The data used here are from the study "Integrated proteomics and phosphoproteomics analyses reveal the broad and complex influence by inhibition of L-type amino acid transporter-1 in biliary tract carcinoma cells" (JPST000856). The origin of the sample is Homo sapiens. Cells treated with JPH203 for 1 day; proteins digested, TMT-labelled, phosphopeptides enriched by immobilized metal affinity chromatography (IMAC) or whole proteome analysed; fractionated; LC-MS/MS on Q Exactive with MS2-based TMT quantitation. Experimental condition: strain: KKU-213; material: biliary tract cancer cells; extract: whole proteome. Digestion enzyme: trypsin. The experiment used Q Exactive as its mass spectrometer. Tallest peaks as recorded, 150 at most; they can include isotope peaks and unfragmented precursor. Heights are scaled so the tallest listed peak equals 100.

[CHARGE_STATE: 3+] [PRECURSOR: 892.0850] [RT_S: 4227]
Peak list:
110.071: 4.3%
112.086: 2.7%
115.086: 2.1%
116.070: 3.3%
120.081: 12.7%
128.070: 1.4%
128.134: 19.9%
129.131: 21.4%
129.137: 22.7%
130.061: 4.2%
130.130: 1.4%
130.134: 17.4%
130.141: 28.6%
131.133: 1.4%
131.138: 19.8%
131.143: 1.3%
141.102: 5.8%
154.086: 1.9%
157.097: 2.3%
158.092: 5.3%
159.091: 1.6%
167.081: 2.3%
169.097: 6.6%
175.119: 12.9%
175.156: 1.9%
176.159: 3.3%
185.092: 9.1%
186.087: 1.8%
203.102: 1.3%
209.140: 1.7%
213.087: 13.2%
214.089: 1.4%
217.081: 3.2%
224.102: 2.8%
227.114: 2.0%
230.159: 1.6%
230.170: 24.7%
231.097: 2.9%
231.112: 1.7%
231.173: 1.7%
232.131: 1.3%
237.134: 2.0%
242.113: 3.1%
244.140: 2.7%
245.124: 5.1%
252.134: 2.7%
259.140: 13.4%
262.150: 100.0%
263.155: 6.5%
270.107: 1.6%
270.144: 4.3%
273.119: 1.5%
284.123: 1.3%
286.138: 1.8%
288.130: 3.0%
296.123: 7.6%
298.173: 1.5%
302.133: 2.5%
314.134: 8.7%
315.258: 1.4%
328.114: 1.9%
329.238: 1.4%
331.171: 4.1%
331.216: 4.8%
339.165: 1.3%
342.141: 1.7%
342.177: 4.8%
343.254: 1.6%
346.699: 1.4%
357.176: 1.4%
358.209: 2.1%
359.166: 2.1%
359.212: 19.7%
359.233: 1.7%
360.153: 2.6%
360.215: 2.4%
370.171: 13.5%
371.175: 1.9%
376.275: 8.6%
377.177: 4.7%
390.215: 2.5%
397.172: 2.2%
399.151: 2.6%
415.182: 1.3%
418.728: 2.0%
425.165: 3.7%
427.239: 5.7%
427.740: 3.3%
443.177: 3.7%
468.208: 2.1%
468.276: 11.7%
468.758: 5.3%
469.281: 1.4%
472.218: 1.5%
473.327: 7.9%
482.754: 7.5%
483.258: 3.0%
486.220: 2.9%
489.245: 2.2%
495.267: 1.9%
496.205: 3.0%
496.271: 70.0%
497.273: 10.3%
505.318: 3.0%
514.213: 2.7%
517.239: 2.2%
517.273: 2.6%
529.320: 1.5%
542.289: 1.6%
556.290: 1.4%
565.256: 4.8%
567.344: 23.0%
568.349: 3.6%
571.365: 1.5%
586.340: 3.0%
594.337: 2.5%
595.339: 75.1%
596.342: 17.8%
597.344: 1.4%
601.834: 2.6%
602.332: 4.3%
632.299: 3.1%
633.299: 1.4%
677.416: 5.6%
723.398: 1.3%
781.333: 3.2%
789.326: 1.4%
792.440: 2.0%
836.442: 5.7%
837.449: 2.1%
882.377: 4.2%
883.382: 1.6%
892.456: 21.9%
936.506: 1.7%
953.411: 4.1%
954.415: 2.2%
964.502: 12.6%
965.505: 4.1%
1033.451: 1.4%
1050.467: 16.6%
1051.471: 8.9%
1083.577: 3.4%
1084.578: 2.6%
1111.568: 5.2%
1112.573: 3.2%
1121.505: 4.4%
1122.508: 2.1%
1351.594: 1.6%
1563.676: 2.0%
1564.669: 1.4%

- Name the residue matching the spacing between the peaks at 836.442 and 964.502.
  Gap: 128.060 | Match: glutamine (Q) | Residue mass: 128.059

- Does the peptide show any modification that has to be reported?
  Yes. On the peptide: a TMT 6/10/11-plex tag on the N-terminus and deamidation on N21.

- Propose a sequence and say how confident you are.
  (+229.16)-EHVPSGQFPDTEAPATSETSN(+0.98)SR
Est. probability: 0.99
Next best: none

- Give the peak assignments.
  262.15 (y2), 595.34 (b3), 496.27 (b2), 130.14 (reporter ion), 230.17 (whole tag), 567.34 (a3), 129.14 (reporter ion), 129.13 (reporter ion), 128.13 (reporter ion), 131.14 (reporter ion), 359.21 (b1), 596.34 (b3 isotope), 130.13 (reporter ion), 1050.47 (y10), 370.17 (int. PSGQ), 213.09 (int. PD), 175.12 (y1), 120.08 (immonium F), 964.50 (b7), 468.28 (a2), 497.27 (b2 isotope), 185.09 (int. PS), 1051.47 (y10 isotope), 314.13 (int. PDT), 296.12 (int. PDT-H2O), 482.75 (b7++), 169.10 (int. AP), 263.16 (y2 isotope), 141.10 (int. AP-CO), 836.44 (b6), 158.09 (y1-NH3), 1111.57 (b8), 245.12 (y2-NH3), 331.22 (a1), 565.26 (y5), 377.18 (y3), 1121.51 (y11), 270.14 (int. PAT), 110.07 (immonium H), 882.38 (y8), 965.51 (b7 isotope), 953.41 (y9), 443.18 (int. PDTE), 568.35 (a3 isotope), 1083.58 (a8), 217.08 (int. DT), 781.33 (y7), 1112.57 (b8 isotope), 242.11 (int. PSG), 483.26 (b7++ isotope), 231.10 (int. TE), 486.22 (int. PATSE), 224.10 (int. PSG-H2O), 244.14 (y2-H2O), 112.09 (immonium R-NH3), 514.21 (int. PDTEA), 252.13 (int. PAT-H2O), 360.15 (y3-NH3), 1084.58 (a8 isotope), 390.22 (b5++), 302.13 (int. TEA), 360.22 (b1 isotope), 167.08 (int. PS-H2O), 157.10 (int. PS-CO), 954.42 (y9 isotope), 517.24 (int. PSGQF), 359.17 (y3-H2O), 1122.51 (y11 isotope), 468.21 (y9-H2O++), 837.45 (b6 isotope), 418.73 (b6++), 1563.68 (y15), 237.13 (int. HV), 371.18 (int. PSGQ isotope), 186.09 (int. GQ), 209.14 (int. HV-CO), 231.17 (whole tag isotope), 936.51 (a7), 883.38 (y8 isotope), 1351.59 (y13), 298.17 (b3++), 273.12 (int. SGQ), 214.09 (int. PD isotope), 131.13 (reporter ion), 357.18 (int. PATS), 346.70 (b4++), 597.34 (b3 2nd isotope), 469.28 (a2 isotope), 556.29 (b8++), 1564.67 (y15 isotope), 130.13 (reporter ion), 203.10 (int. TE-CO), 131.14 (reporter ion), 284.12 (int. TEA-H2O)

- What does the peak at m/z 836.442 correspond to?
  You are looking at b6 at m/z 836.442, which corresponds to the first 6 residues (EHVPSG), charge 1+.

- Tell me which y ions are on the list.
  y1, y2, y3, y5, y7, y8, y9, y10, y11, y13 and y15.

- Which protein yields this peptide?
  Starch-binding domain-containing protein 1 (STBD1, O95210), residues 113 to 135.